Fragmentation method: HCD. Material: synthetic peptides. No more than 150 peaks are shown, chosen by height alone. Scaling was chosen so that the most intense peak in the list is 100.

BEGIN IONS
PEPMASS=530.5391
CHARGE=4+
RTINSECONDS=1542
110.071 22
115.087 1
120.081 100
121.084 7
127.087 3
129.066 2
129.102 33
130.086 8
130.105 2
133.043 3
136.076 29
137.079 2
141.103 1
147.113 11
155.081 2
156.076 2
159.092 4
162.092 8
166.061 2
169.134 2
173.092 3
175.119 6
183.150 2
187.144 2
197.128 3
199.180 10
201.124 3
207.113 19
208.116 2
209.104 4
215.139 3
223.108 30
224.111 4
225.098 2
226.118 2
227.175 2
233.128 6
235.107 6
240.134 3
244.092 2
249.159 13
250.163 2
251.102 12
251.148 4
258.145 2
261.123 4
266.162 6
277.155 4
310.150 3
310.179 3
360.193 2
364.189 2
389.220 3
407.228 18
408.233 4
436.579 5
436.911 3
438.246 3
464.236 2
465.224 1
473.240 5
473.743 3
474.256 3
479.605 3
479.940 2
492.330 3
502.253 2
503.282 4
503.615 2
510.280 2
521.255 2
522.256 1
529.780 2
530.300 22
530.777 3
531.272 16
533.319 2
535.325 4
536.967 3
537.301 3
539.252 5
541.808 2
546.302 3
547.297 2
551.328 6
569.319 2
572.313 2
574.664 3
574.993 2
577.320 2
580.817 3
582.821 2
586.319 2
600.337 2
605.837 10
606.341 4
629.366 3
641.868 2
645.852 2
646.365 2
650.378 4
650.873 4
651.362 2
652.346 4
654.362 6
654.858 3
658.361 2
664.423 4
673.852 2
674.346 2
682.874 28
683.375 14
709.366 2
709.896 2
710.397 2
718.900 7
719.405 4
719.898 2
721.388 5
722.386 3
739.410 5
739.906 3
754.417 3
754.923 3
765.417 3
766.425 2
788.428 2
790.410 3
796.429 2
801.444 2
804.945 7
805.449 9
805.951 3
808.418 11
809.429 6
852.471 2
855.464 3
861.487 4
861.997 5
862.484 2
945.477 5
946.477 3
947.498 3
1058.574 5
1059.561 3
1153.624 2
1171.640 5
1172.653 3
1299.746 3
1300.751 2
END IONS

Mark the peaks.
147.113: y1 +K | 310.179: y2 +Y | 407.228: y3 +P | 535.325: y4 +K | 721.388: y6 +GE | 808.418: y7 +S | 945.477: y8 +H | 473.240: y8^2 | 1058.574: y9 +I | 1171.640: y10 +I | 586.319: y10^2 | 1299.746: y11 +K | 650.378: y11^2 | 718.900: y12^2 +H | 479.605: y12^3 | 754.417: y13^2 +A | 503.282: y13^3 | 804.945: y14^2 +T | 536.967: y14^3 | 861.487: y15^2 +L | 574.664: y15^3 | 235.107: b2 +FS | 129.102: y1-H2O | 130.086: y1-NH3 | 389.220: y3-H2O | 646.365: y5-H2O | 790.410: y7-H2O | 464.236: y8-H2O^2 | 1153.624: y10-H2O | 577.320: y10-H2O^2 | 641.868: y11-NH3^2 | 709.896: y12-H2O^2 | 710.397: y12-NH3^2 | 796.429: y14-NH3^2 | 852.471: y15-H2O^2 | 207.113: a2 | 155.081: internal-TA-H2O | 173.092: internal-TA | 187.144: internal-LT-CO | 197.128: internal-LT-H2O | 199.180: internal-II-CO | 209.104: internal-AH | 215.139: internal-LT | 223.108: internal-SY-CO | 225.098: internal-HS | 227.175: internal-II | 233.128: internal-PY-CO | 240.134: internal-EK-H2O | 249.159: internal-YL-CO | 251.102: internal-SY | 251.148: internal-IH | 258.145: internal-EK | 261.123: internal-PY | 266.162: internal-HK | 277.155: internal-YL | 310.150: internal-TAH | 364.189: internal-SYL | 438.246: internal-TAHK | 492.330: internal-HKII | 110.071: Imm-H | 120.081: Imm-F | 136.076: Imm-Y | 121.084: Imm-F M+1 | 130.105: y1-H2O M+1 | 137.079: Imm-Y M+1 | 208.116: a2 M+1 | 224.111: internal-SY-CO M+1 | 250.163: internal-YL-CO M+1 | 408.233: y3 M+1 | 473.743: y8^2 M+1 | 479.940: y12^3 M+1 | 503.615: y13^3 M+1 | 537.301: y14^3 M+1 | 719.405: y12^2 M+1 | 722.386: y6 M+1 | 754.923: y13^2 M+1 | 805.449: y14^2 M+1 | 805.951: y14^2 M+2 | 946.477: y8 M+1 | 1172.653: y10 M+1 | 1300.751: y11 M+1

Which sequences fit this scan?
#1 FSYLTAHKIIHSGEKPYK 0.99